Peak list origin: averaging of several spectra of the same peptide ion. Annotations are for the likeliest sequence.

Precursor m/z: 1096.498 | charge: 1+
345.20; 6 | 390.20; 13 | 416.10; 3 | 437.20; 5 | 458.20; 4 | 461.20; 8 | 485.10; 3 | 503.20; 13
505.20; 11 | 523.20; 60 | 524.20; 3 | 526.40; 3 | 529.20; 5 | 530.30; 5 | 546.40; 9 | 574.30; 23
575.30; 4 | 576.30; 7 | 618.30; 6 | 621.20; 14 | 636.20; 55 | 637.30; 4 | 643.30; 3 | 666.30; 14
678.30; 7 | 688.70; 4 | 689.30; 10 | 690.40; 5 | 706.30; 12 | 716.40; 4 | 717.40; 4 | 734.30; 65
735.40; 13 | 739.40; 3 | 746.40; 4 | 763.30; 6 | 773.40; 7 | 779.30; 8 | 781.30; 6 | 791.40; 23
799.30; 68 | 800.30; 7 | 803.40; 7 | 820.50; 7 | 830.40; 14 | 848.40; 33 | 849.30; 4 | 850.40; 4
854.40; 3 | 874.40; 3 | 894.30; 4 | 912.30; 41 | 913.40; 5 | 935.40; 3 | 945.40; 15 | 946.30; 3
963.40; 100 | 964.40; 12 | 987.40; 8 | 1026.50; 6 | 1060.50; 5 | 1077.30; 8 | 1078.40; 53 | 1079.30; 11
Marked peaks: 505.20: y(5)-H2O, 523.20: y(5), 524.20: y(5) M+1, 546.40: a(5), 574.30: b(5), 575.30: b(5) M+1, 636.20: y(6), 637.30: y(6) M+1, 706.30: a(6), 734.30: b(6), 735.40: b(6) M+1, 773.40: b(7)-H2O, 791.40: b(7), 799.30: y(7), 800.30: y(7) M+1, 830.40: b(8)-H2O, 848.40: b(8), 849.30: b(8) M+1, 912.30: y(8), 913.40: y(8) M+1, 945.40: b(9)-H2O, 946.30: b(9)-H2O M+1, 963.40: b(9), 964.40: b(9) M+1, 1078.40: prec-H2O
Candidate sequences:
* ALLYLC[Carbamidomethyl]GGDD (confidence 99%)
Elemental formula: C47H73N11O17S
Backbone bonds with an ion: 8 of 9
Source protein: Annexin A2 (Anxa2, Q07936)
Protein positions: 330-339
Stretches of unproven order: A1-L2

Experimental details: The sample was sourced from Rattus norvegicus. Dissociation method: CID. MS2 resolution: low (0.5 m/z tolerance).